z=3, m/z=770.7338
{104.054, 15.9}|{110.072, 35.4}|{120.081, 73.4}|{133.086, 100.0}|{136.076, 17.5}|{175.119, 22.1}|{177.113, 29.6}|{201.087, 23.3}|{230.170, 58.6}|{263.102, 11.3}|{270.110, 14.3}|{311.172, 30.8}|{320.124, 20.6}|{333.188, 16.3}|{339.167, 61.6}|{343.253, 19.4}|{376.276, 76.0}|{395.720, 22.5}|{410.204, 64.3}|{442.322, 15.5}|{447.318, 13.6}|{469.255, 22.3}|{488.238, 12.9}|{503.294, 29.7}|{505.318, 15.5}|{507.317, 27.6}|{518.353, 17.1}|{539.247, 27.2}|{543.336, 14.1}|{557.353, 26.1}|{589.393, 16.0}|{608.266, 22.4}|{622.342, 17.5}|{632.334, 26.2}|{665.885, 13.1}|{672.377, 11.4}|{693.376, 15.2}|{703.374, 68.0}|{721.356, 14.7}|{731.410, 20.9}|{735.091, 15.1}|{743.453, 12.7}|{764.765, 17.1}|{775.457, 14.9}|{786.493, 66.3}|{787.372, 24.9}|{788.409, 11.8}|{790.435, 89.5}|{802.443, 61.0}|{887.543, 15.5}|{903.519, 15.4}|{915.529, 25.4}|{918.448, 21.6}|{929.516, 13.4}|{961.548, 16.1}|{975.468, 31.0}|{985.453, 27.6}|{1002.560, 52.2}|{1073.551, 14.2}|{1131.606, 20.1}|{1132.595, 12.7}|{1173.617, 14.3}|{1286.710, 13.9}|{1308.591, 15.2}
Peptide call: (tmt)-EAIEDMGFDAVLPADMK(tmt)
How sure: 0.99
Lower-ranked matches: none
Mass error: +4.6 ppm
Explained intensity: 29%
Protein: Copper-transporting ATPase 1 (Atp7a, P70705)
Protein's organism: Rattus norvegicus
Residues the ladder does not order: E1-I3, D5-M6, F8-A10
Ions assigned: immonium M = 104.05, immonium F = 120.08, whole tag = 230.17, int. GFD = 320.12, y1 = 376.28, y5^2+ = 395.72, y2 = 507.32, b3 = 543.34, y3 = 622.34, b4 = 672.38, y4 = 693.38, y5 = 790.44, y6 = 903.52, b6 = 918.45, b7 = 975.47, b10 = 1308.59
Apparently also in the isolation window: (tmt)-VLEFGWPDLHTPALEK(tmt) (3+), giving b2 = 442.32, y2 = 505.32, b5 = 775.46, y5 = 786.49, y6 = 887.54, b8 = 1173.62

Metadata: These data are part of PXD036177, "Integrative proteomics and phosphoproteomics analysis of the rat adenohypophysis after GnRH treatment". The sample material stems from Rattus norvegicus. Sample details: material: adenohypophysis; multiplexed conditions: negative control and GnRH (gonadorelin) treated. The proteins had been digested by trypsin. For these measurements the instrument was Q Exactive HF and fragmentation was done by HCD.